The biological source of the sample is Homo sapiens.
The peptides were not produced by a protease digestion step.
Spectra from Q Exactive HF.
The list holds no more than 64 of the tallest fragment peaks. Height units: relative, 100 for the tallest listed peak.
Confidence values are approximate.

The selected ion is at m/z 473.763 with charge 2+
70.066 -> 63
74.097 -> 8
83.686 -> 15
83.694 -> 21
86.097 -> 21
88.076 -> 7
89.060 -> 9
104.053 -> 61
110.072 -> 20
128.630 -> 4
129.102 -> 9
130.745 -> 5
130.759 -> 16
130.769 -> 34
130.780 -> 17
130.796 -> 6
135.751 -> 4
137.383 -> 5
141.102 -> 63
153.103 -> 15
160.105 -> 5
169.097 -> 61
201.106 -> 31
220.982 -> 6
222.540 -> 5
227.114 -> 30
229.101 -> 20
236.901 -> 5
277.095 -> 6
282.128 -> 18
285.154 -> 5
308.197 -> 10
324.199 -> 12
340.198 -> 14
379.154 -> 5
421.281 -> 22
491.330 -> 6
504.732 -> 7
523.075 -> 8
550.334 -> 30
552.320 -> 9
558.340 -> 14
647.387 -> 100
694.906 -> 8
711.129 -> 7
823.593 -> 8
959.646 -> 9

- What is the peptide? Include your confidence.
  * APMPPIIHA, probability 99%

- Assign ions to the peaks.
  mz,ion
70.066,imm(P)
86.097,imm(L/I)
104.053,imm(M)
110.072,imm(H)
141.102,a2
169.097,b2
201.106,internal PM-CO
227.114,y2
229.101,internal PM
282.128,b3-H2O
308.197,internal PPI
324.199,y6²⁺
340.198,y3
421.281,internal PPII
550.334,y5
558.340,internal PPIIH
647.387,y6

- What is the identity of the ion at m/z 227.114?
  At m/z 227.114: y2, corresponding to the last 2 residues (HA), charge 1+.

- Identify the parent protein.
  Splicing factor 3A subunit 1 (SF3A1, Q15459), residues 615 to 623.

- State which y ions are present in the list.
  y2, y3, y5 and y6.

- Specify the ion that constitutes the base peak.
  The ion observed at m/z 647.387 is y6. It represents the last 6 residues (PPIIHA), charge 1+.